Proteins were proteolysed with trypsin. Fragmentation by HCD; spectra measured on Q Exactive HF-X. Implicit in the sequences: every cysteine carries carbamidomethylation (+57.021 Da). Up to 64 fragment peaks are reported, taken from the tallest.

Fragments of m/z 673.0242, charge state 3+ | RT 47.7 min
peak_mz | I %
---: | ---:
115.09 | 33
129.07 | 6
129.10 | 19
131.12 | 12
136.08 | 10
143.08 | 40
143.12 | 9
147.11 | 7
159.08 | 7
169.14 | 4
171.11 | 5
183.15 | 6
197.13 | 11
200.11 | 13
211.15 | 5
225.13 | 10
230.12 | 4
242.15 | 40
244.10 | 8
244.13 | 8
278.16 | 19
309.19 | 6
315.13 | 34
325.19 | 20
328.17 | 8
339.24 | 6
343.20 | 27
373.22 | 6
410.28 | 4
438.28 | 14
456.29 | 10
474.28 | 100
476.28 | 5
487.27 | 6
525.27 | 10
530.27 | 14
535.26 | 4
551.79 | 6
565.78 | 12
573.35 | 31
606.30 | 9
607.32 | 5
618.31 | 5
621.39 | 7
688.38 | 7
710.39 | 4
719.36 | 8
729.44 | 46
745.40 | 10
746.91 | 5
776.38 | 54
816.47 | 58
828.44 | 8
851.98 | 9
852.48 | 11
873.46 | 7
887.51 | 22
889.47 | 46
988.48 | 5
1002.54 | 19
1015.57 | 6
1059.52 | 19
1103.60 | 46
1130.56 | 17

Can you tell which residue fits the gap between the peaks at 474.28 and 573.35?
Taking the difference yields 99.07, in agreement with valine (V), residue mass 99.07.

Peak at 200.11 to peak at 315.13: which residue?
The interval measures 115.02 and matches aspartate (D), residue mass 115.03.

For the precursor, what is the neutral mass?
2016.051 Da, from (m/z − 1.00728) × 3.

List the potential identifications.
* AAGDPIKGYEGAASGVVPVMK	0.90

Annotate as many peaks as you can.
mz,ion
115.09,a2
129.07,int(AG)
129.10,y1-H2O
136.08,imm(Y)
143.08,b2
147.11,y1
159.08,int(AS)
169.14,int(VP-CO)
183.15,int(PI-CO)
197.13,int(VP)
200.11,b3
211.15,int(PI)
230.12,int(AAS)
244.10,int(AGD)
244.13,int(SGV)
278.16,y2
315.13,b4
328.17,int(PVM)
339.24,int(PIK)
474.28,y4
525.27,b6
530.27,b11^2
565.78,b12^2
573.35,y5
688.38,int(PIKGYE)
710.39,b8
729.44,y7
746.91,y15^2
816.47,y8
851.98,y17^2
852.48,y17^2 isotope
873.46,b9
887.51,y9
1015.57,y11
1059.52,b11
1130.56,b12
Another precursor seems to contribute: IQTIIGTMNPTR, charge 2, m/z 672.88; its peaks: b2 242.15, b3 343.20, y3 373.22, b4 456.29, y4 487.27, y5 618.31, y6 719.36, y7 776.38, y8 889.47, y10 1103.60